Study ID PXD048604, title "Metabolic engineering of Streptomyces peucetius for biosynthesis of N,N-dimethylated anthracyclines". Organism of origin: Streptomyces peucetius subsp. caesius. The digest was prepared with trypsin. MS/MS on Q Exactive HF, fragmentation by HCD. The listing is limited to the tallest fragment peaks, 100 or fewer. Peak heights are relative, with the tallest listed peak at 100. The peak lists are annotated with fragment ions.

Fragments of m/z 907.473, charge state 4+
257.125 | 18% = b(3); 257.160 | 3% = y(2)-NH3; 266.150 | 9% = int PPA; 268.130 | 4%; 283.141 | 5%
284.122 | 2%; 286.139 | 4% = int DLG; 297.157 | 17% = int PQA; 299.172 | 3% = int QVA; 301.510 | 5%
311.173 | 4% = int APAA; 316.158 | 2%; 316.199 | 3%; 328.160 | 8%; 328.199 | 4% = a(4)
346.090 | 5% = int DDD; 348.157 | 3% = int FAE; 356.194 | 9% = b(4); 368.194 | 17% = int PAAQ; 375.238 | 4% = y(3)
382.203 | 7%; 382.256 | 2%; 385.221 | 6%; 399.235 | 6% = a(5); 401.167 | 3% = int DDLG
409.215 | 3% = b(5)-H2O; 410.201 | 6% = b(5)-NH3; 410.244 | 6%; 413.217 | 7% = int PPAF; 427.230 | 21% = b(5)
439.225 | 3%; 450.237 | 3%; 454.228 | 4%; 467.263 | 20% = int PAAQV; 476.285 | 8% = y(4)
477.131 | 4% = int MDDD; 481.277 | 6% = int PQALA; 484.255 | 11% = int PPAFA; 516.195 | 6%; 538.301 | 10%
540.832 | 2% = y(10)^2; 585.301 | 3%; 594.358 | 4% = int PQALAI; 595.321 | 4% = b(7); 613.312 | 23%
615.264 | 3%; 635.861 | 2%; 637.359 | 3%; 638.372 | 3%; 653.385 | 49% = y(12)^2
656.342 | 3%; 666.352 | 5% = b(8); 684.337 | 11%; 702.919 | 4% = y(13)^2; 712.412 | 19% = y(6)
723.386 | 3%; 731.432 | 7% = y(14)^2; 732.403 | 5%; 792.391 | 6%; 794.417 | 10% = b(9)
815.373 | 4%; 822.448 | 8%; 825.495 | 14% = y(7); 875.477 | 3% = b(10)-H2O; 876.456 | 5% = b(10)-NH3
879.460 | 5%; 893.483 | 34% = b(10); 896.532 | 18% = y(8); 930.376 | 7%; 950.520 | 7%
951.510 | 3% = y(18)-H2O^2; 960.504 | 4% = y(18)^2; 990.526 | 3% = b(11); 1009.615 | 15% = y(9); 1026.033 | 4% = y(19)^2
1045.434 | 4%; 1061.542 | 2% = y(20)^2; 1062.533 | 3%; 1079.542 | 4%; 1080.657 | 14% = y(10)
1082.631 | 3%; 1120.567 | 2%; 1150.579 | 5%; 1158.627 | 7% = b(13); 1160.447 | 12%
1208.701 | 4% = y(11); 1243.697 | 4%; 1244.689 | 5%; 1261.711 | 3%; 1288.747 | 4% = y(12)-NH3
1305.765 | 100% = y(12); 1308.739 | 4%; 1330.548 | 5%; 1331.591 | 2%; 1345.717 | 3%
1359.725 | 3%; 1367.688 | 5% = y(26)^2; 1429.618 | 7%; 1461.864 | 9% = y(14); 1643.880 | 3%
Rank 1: AGQVAPAAQVPPAFAEAMDDDLGVPQALAIVHTTVR (confidence 99%)
Calculated monoisotopic mass: 3625.8563 Da
Explained intensity: 69%
Neutral mass: 3625.863 Da
Order not fixed by the main ion series: A1-Q3, P6-A7, P12-A13, F14-E16, D19-L22, V31-H32, T34-R36